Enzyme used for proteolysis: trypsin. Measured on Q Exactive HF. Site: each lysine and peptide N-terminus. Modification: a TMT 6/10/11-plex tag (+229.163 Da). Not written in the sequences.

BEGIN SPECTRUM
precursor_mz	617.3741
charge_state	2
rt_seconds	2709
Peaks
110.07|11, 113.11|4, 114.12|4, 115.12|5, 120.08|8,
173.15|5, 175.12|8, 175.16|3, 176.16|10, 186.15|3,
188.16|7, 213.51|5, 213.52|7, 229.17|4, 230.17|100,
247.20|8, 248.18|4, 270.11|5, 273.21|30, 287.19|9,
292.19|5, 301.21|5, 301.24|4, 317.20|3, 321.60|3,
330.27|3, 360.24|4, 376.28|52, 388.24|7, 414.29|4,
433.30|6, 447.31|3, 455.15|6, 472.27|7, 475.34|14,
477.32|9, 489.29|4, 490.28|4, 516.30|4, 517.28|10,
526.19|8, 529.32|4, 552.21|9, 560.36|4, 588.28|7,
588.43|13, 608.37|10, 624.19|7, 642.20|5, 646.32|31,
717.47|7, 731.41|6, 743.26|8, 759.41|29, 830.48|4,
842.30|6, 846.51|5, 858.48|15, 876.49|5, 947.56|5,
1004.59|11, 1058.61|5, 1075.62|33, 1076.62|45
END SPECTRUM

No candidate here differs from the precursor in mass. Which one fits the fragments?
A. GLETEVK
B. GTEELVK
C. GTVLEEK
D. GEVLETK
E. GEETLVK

Candidate B.

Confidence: near certain, 99%
Assignments: y1 at 376.28; y2 at 475.34; y3 at 588.43; y4 at 717.47; y5 at 846.51; y6 at 947.56; b1 at 287.19; b2 at 388.24; b3 at 517.28; b4 at 646.32; b5 at 759.41; b6 at 858.48; a2 at 360.24; a3 at 489.29; a5 at 731.41; a6 at 830.48; p-H2O^2 at 608.37; intact tag at 230.17